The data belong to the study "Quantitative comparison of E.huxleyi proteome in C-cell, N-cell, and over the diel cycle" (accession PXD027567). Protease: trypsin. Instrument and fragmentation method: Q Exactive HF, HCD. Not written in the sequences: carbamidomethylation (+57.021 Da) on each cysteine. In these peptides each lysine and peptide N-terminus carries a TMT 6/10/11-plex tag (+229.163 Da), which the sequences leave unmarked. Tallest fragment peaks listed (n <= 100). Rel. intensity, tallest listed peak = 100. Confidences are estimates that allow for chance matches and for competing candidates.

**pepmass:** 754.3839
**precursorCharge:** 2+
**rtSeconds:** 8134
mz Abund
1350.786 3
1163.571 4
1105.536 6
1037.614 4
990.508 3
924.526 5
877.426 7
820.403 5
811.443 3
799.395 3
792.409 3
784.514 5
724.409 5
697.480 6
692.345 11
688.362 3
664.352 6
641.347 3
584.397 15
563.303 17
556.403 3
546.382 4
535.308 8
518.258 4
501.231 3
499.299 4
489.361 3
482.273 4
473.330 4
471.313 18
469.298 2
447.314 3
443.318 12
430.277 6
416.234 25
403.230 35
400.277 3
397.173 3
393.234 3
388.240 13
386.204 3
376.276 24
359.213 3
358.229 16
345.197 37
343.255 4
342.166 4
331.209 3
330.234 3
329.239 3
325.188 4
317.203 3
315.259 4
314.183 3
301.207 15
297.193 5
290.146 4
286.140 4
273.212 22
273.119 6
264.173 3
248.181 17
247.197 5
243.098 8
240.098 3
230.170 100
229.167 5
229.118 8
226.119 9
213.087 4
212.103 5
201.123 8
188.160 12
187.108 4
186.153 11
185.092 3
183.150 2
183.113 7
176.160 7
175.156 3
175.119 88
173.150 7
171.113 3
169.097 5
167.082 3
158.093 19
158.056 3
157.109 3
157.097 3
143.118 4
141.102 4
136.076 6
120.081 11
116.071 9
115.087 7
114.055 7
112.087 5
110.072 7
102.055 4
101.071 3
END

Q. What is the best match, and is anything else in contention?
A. DAFEQGLDLDR - 0.99

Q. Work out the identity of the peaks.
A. 175.119 -> y1; 290.146 -> y2; 403.230 -> y3; 518.258 -> y4; 688.362 -> y6; 1163.571 -> y10; 345.197 -> b1; 416.234 -> b2; 563.303 -> b3; 692.345 -> b4; 820.403 -> b5; 877.426 -> b6; 990.508 -> b7; 1105.536 -> b8; 157.109 -> y1-H2O; 158.093 -> y1-NH3; 273.119 -> y2-NH3; 386.204 -> y3-NH3; 501.231 -> y4-NH3; 799.395 -> y7-NH3; 317.203 -> a1; 388.240 -> a2; 535.308 -> a3; 664.352 -> a4; 792.409 -> a5; 286.140 -> internal GLD; 101.071 -> Imm-Q; 102.055 -> Imm-E; 112.087 -> Imm-R-NH3; 120.081 -> Imm-F; 230.170 -> cleaved tag
Apparently also in the isolation window: AGLLLSPQPAGVR/2 at m/z 754.46, with 331.209 -> y3; 358.229 -> b2; 471.313 -> b3; 499.299 -> y5; 584.397 -> b4; 697.480 -> b5; 724.409 -> y7; 784.514 -> b6; 811.443 -> y8; 924.526 -> y9; 1037.614 -> y10